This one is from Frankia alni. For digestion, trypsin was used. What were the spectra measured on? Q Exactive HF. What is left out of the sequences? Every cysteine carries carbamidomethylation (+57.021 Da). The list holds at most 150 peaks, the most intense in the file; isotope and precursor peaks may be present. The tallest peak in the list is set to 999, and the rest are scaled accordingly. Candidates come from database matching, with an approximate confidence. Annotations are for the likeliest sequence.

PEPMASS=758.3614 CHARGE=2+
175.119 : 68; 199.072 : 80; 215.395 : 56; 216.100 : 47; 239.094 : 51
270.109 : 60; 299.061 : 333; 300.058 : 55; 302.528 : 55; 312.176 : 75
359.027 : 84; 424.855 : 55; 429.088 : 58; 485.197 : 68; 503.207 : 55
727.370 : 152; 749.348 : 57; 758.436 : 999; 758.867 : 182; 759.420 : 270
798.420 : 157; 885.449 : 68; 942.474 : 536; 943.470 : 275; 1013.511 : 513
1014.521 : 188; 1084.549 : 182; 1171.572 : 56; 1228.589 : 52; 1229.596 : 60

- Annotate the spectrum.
  175.12 → y1
312.18 → y2
727.37 → y6
798.42 → y7
885.45 → y8
942.47 → y9
1013.51 → y10
1084.55 → y11
1171.57 → y12
1228.59 → y13
503.21 → b6
199.07 → b2-H2O
270.11 → b3-H2O
485.20 → b6-H2O
749.35 → prec-H2O²⁺
943.47 → y9 13C
1014.52 → y10 13C
1229.60 → y13 13C

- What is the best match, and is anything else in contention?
  DTAGSAAGSASQTVHR
Probability correct: 0.99

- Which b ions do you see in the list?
  b6.

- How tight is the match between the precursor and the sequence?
  The calculated value is m/z 758.3609, and the resulting error is +0.6 ppm.

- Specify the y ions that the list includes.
  y1, y2, y6, y7, y8, y9, y10, y11, y12 and y13.